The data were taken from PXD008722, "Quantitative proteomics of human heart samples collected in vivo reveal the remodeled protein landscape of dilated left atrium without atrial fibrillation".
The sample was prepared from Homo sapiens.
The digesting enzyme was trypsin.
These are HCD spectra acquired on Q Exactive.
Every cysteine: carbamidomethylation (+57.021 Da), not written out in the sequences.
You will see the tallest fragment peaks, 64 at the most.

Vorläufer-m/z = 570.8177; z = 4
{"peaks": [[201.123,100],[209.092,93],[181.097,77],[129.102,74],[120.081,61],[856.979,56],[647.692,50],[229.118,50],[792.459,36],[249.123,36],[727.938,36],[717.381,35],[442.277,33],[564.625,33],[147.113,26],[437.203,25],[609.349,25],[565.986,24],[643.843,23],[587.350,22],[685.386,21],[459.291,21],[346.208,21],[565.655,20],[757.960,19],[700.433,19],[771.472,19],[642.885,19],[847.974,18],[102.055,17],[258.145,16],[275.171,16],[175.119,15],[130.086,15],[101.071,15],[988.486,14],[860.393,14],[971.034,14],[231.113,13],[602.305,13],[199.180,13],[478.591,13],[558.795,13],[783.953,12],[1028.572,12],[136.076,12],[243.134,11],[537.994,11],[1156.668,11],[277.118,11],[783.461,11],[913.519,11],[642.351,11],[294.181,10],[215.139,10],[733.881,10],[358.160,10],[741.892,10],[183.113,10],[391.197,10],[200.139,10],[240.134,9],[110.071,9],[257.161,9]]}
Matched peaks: [(147.113, "y1 +K"), (275.171, "y2 +Q"), (346.208, "y3 +A"), (459.291, "y4 +L"), (587.350, "y5 +Q"), (294.181, "y5^2+"), (700.433, "y6 +L"), (771.472, "y7 +A"), (1028.572, "y9 +EQ"), (1156.668, "y10 +K"), (642.885, "y11^2+ +K"), (727.938, "y13^2+ +GI"), (792.459, "y14^2+ +E"), (856.979, "y15^2+ +E"), (913.519, "y16^2+ +I"), (609.349, "y16^3+"), (971.034, "y17^2+ +D"), (647.692, "y17^3+"), (685.386, "y18^3+ +I"), (129.102, "y1-18"), (130.086, "y1-17"), (257.161, "y2-18"), (258.145, "y2-17"), (847.974, "y15-18^2+"), (209.092, "b2-18"), (437.203, "b4-18"), (102.055, "a1"), (201.123, "int. ID-28"), (215.139, "int. IE-28"), (229.118, "int. ID"), (243.134, "int. IE"), (358.160, "int. DIE"), (101.071, "Imm-Q")]
Matches: {"EPIDIEEGIKKEQALQLAQK": "secure, 99%"}
Formula: C100H170N26O34; Theoretical neutral mass: 2279.2373 Da; Error: +1.9 ppm; Matched intensity: 60%; Backbone bonds with an ion: 16 of 19; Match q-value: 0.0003; From protein: Succinate--CoA ligase [ADP-forming] subunit beta, mitochondrial (SUCLA2, Q9P2R7); Species: Homo sapiens; Precursor neutral mass: 2279.242 Da